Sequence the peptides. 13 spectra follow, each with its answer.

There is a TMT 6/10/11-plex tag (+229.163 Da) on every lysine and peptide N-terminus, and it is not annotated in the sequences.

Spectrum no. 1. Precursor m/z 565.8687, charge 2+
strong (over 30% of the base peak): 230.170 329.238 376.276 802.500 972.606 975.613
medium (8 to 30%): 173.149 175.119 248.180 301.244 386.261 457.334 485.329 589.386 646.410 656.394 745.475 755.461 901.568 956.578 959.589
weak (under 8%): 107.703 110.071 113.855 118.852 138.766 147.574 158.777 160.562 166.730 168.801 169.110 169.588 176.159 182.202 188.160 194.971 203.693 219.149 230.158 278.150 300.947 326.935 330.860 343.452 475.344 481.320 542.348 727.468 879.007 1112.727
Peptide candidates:
* VGVGNVK (99%)
Interpreted peaks: 230.170 (whole tag) | 301.244 (a1) | 329.238 (b1) | 376.276 (y1) | 386.261 (b2) | 457.334 (a3) | 475.344 (y2) | 485.329 (b3) | 542.348 (b4) | 589.386 (y3) | 646.410 (y4) | 656.394 (b5) | 727.468 (a6) | 745.475 (y5) | 755.461 (b6) | 802.500 (y6)

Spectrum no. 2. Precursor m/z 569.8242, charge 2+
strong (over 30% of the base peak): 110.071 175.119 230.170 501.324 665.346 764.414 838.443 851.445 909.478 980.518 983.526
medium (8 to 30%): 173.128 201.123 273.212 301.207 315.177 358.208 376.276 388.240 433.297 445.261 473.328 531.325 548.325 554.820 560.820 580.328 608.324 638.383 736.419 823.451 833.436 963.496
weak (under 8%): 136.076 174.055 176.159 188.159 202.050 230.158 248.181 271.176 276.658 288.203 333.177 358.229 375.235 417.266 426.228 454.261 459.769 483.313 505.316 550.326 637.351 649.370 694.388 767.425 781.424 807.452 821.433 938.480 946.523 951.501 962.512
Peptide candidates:
* AGSYGVSIR (99%)
Interpreted peaks: 136.076 (imm(Y)) | 173.128 (internal SI-CO) | 175.119 (y1) | 201.123 (internal SI) | 230.170 (whole tag) | 271.176 (y2-NH3) | 273.212 (a1) | 288.203 (y2) | 301.207 (b1) | 358.208 (y3-NH3) | 358.229 (b2) | 375.235 (y3) | 417.266 (a3) | 445.261 (b3) | 531.325 (y5) | 560.820 (precursor-H2O^2) | 580.328 (a4) | 608.324 (b4) | 637.351 (a5) | 665.346 (b5) | 694.388 (y6) | 736.419 (a6) | 764.414 (b6) | 781.424 (y7) | 823.451 (a7) | 833.436 (b7-H2O) | 838.443 (y8) | 851.445 (b7) | 946.523 (b8-H2O)

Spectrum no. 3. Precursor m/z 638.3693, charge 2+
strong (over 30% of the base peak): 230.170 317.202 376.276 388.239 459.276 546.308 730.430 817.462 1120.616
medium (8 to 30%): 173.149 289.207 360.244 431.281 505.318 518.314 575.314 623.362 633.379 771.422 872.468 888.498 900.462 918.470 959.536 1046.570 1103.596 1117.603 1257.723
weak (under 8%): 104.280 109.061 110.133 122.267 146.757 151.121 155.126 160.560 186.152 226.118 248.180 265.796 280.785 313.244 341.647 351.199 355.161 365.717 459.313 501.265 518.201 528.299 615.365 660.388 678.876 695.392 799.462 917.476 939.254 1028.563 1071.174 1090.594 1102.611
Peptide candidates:
* SAASPQEK (99%)
Interpreted peaks: 226.118 (internal PQ) | 230.170 (whole tag) | 289.207 (a1) | 317.202 (b1) | 355.161 (internal PQE) | 360.244 (a2) | 365.717 (y4^2) | 376.276 (y1) | 388.239 (b2) | 431.281 (a3) | 459.276 (b3) | 505.318 (y2) | 518.314 (a4) | 528.299 (b4-H2O) | 546.308 (b4) | 615.365 (y3-H2O) | 633.379 (y3) | 730.430 (y4) | 771.422 (b6) | 817.462 (y5) | 872.468 (a7) | 888.498 (y6) | 900.462 (b7) | 959.536 (y7)

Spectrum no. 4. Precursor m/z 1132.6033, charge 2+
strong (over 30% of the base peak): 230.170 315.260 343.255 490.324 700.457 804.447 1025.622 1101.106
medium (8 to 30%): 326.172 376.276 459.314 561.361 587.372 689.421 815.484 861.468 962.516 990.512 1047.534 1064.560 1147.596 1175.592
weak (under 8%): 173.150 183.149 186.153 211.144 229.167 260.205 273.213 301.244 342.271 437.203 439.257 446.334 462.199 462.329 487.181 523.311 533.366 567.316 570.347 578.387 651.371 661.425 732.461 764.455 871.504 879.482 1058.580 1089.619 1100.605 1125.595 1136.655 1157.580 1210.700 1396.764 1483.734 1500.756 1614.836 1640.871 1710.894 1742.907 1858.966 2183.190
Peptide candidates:
* IFAQDGEGQPIDIQM(ox)K (99%)
Interpreted peaks: 183.149 (internal PI-CO) | 211.144 (internal PI) | 230.170 (whole tag) | 315.260 (a1) | 326.172 (internal PID) | 343.255 (b1) | 376.276 (y1) | 439.257 (internal PIDI) | 459.314 (y2-CH4SO) | 462.199 (internal FAQD) | 462.329 (a2) | 490.324 (b2) | 523.311 (y2) | 533.366 (a3) | 561.361 (b3) | 567.316 (internal PIDIQ) | 587.372 (y3-CH4SO) | 651.371 (y3) | 661.425 (a4) | 689.421 (b4) | 700.457 (y4-CH4SO) | 764.455 (y4) | 804.447 (b5) | 815.484 (y5-CH4SO) | 861.468 (b6) | 879.482 (y5) | 962.516 (a7) | 990.512 (b7) | 1025.622 (y7-CH4SO) | 1047.534 (b8) | 1089.619 (y7) | 1100.605 (precursor-CH4SO^2) | 1147.596 (a9) | 1157.580 (b9-H2O) | 1175.592 (b9) | 1210.700 (y9-CH4SO) | 1396.764 (y11-CH4SO) | 1483.734 (b12-NH3) | 1500.756 (b12) | 1710.894 (y14-CH4SO)

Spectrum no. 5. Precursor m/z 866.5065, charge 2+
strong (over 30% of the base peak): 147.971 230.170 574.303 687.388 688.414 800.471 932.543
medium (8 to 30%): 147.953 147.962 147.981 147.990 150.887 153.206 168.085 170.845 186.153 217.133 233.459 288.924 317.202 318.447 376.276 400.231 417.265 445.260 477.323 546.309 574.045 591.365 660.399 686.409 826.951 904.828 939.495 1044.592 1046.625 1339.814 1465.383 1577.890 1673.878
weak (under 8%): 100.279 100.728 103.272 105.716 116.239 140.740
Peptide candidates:
* SQEIIPFPNTK (99%)
Interpreted peaks: 230.170 (whole tag) | 317.202 (b1) | 376.276 (y1) | 417.265 (a2) | 445.260 (b2) | 477.323 (y2) | 546.309 (a3) | 574.303 (b3) | 591.365 (y3) | 687.388 (b4) | 688.414 (y4) | 800.471 (b5) | 932.543 (y6) | 1044.592 (b7)

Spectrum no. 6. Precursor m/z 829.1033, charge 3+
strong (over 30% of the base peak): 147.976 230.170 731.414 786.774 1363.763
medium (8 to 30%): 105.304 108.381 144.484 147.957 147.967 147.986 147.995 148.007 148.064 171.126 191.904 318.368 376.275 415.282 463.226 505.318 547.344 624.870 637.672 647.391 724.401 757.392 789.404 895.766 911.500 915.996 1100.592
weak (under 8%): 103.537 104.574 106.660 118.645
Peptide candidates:
* IKEQYQDM(ox)PM(ox)PEEK (90%)
Interpreted peaks: 230.170 (whole tag) | 376.275 (y1) | 415.282 (b3^2) | 505.318 (y2) | 624.870 (b6^2) | 731.414 (y4) | 911.500 (y6-CH4SO) | 1363.763 (b7)

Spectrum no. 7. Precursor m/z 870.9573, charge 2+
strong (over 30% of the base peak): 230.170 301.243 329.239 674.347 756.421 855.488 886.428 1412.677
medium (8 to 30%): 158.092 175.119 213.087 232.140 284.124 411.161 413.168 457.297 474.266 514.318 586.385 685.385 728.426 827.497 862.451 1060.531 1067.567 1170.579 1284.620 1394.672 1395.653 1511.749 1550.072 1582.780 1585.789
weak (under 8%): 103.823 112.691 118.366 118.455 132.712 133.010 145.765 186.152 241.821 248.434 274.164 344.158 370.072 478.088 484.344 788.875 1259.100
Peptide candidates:
* VQGGGGAVPDAELEGR (99%)
Interpreted peaks: 158.092 (y1-NH3) | 175.119 (y1) | 213.087 (internal PD) | 230.170 (whole tag) | 232.140 (y2) | 284.124 (internal PDA) | 301.243 (a1) | 329.239 (b1) | 344.158 (y3-NH3) | 413.168 (internal PDAE) | 457.297 (b2) | 474.266 (y4) | 514.318 (b3) | 674.347 (y6) | 685.385 (b6) | 728.426 (a7) | 756.421 (b7) | 827.497 (a8) | 855.488 (b8) | 862.451 (precursor-NH3^2) | 886.428 (y8) | 1067.567 (b10) | 1170.579 (y12) | 1284.620 (y14) | 1394.672 (y15-H2O) | 1395.653 (y15-NH3) | 1412.677 (y15)

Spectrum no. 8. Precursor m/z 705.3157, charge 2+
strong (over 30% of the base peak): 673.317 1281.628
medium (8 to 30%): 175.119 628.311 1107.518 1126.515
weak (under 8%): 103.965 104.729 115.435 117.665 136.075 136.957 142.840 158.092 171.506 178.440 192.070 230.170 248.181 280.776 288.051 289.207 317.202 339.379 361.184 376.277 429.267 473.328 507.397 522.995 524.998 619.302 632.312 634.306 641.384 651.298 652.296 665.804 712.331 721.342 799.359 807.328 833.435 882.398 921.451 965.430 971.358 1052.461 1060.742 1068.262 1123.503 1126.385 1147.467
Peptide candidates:
* SM(ox)M(ox)SSYTADR (90%)
Interpreted peaks: 136.075 (imm(Y)) | 158.092 (y1-NH3) | 175.119 (y1) | 230.170 (whole tag) | 289.207 (a1) | 317.202 (b1) | 361.184 (y3) | 634.306 (b4-CH4SO) | 673.317 (precursor-CH4SO^2) | 712.331 (y6) | 721.342 (b5-CH4SO) | 799.359 (y7) | 882.398 (y8-CH4SO)

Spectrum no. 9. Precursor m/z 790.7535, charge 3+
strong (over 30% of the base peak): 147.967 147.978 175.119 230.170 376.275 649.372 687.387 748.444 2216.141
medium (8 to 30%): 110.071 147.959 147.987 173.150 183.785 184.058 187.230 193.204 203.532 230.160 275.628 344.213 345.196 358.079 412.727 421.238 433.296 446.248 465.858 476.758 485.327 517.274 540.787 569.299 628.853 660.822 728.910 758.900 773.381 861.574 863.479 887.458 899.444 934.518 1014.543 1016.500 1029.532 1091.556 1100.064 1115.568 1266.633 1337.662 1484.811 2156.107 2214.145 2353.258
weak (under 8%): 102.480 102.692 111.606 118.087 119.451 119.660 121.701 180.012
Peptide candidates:
* DTIQHQQGEAVWVSEGK (99%)
Interpreted peaks: 110.071 (imm(H)) | 230.170 (whole tag) | 345.196 (b1) | 376.275 (y1) | 412.727 (b5^2) | 433.296 (y2) | 446.248 (b2) | 476.758 (b6^2) | 540.787 (b7^2) | 569.299 (b8^2) | 649.372 (y4) | 660.822 (b10-NH3^2) | 687.387 (b4) | 748.444 (y5) | 934.518 (y6) | 1266.633 (b9) | 1337.662 (b10)

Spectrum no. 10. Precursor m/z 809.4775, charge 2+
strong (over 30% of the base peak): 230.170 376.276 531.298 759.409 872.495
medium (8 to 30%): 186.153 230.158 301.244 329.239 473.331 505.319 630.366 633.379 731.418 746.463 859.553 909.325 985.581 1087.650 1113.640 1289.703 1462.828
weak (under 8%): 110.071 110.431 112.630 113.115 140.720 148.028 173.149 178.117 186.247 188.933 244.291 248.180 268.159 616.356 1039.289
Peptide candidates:
* VSDVELLQEK (99%)
Interpreted peaks: 230.170 (whole tag) | 301.244 (a1) | 329.239 (b1) | 376.276 (y1) | 505.319 (y2) | 531.298 (b3) | 616.356 (y3-NH3) | 630.366 (b4) | 633.379 (y3) | 731.418 (a5) | 746.463 (y4) | 759.409 (b5) | 859.553 (y5) | 872.495 (b6) | 985.581 (b7) | 1087.650 (y7) | 1113.640 (b8) | 1289.703 (y9)

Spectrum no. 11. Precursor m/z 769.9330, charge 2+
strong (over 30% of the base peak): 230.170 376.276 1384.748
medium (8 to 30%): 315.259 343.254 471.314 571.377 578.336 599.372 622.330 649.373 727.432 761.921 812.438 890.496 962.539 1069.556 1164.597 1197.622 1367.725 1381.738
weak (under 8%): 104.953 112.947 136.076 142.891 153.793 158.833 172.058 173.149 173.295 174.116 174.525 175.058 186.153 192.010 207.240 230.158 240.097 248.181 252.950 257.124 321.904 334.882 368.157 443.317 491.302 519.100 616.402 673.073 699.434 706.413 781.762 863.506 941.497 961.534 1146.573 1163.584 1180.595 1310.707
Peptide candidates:
* LQQQYASDK (99%)
Interpreted peaks: 136.076 (imm(Y)) | 230.170 (whole tag) | 257.124 (internal QQ) | 315.259 (a1) | 343.254 (b1) | 376.276 (y1) | 443.317 (a2) | 471.314 (b2) | 491.302 (y2) | 571.377 (a3) | 578.336 (y3) | 599.372 (b3) | 649.373 (y4) | 699.434 (a4) | 727.432 (b4) | 812.438 (y5) | 890.496 (b5) | 961.534 (b6) | 1146.573 (b8-NH3) | 1163.584 (b8)

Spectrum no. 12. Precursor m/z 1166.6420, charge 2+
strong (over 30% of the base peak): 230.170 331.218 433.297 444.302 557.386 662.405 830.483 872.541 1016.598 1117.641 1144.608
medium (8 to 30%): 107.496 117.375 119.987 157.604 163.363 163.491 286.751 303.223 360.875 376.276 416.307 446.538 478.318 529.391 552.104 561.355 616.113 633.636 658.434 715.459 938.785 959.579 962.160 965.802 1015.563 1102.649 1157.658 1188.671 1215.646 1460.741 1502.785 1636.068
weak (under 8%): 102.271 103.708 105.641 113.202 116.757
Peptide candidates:
* TLLTGDAGGEATGSPLTQGK (99%)
Interpreted peaks: 230.170 (whole tag) | 303.223 (a1) | 331.218 (b1) | 376.276 (y1) | 416.307 (a2) | 433.297 (y2) | 444.302 (b2) | 529.391 (a3) | 557.386 (b3) | 561.355 (y3) | 658.434 (b4) | 662.405 (y4) | 715.459 (b5) | 830.483 (b6) | 872.541 (y6) | 959.579 (y7) | 1015.563 (b9) | 1016.598 (y8) | 1117.641 (y9) | 1144.608 (b10) | 1188.671 (y10) | 1215.646 (b11) | 1460.741 (b14)

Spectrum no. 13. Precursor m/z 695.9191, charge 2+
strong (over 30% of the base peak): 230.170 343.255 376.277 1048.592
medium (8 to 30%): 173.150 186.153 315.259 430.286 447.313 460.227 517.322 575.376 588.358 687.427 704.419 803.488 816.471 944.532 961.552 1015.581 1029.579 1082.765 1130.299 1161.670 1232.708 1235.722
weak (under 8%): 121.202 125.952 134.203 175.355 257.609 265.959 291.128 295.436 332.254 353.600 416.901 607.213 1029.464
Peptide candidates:
* LSSAVEQAK (99%)
Interpreted peaks: 230.170 (whole tag) | 315.259 (a1) | 343.255 (b1) | 376.277 (y1) | 430.286 (b2) | 447.313 (y2) | 517.322 (b3) | 575.376 (y3) | 588.358 (b4) | 687.427 (b5) | 704.419 (y4) | 803.488 (y5) | 816.471 (b6) | 944.532 (b7) | 961.552 (y7) | 1015.581 (b8) | 1048.592 (y8)

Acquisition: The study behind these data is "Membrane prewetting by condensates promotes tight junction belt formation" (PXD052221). Sample from Canis lupus familiaris. Time-resolved APEX2 proximity proteomics of ZO-1 in MDCK-II cells after a calcium switch, to follow how tight junction composition changes during belt assembly. Samples are compared with the calcium-depleted state (time zero) using TMT10plex labelling. Proteins were digested with trypsin. These spectra were measured on Orbitrap Fusion Lumos.